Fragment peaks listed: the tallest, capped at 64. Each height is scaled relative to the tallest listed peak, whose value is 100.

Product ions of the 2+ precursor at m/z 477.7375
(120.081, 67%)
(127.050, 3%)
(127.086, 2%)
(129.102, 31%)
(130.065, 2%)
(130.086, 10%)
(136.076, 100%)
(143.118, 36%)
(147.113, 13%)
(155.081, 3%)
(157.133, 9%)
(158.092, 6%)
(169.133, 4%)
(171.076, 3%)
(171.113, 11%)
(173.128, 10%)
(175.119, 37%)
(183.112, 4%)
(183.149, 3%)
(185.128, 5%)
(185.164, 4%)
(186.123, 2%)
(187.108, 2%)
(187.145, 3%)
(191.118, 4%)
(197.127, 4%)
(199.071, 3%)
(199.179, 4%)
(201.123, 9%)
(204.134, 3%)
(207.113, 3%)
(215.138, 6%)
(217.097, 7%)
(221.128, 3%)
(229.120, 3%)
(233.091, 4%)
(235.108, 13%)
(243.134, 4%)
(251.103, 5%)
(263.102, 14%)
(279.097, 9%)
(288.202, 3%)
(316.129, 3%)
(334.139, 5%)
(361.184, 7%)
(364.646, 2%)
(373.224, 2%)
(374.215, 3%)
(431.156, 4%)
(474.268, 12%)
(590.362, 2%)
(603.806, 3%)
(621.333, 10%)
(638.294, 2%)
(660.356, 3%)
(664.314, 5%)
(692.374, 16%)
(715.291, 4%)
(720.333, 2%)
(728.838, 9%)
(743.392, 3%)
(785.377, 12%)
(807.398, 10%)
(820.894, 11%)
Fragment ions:
- immonium F, 120.08
- y1-NH3, 158.09
- y1, 175.12
- a2, 235.11
- b2, 263.10
- b3-H2O, 316.13
- b3, 334.14
- y3, 361.18
- y4, 474.27
- y5, 621.33
- y6, 692.37
- y7, 807.40
First choice: FDAFLADR
Chance of being right: 99%
Close rivals: none
Calculated mass: 953.4607 Da
Precursor error: -0.2 ppm
Share of listed intensity explained: 33%
Precursor neutral mass: 953.460 Da
Order not shown by the fragments: A6-D7

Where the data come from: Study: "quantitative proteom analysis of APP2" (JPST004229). The sample derives from Arabidopsis thaliana. The digest was prepared with trypsin. Mass spectrometer: Orbitrap Exploris 480. Fragmentation method: HCD.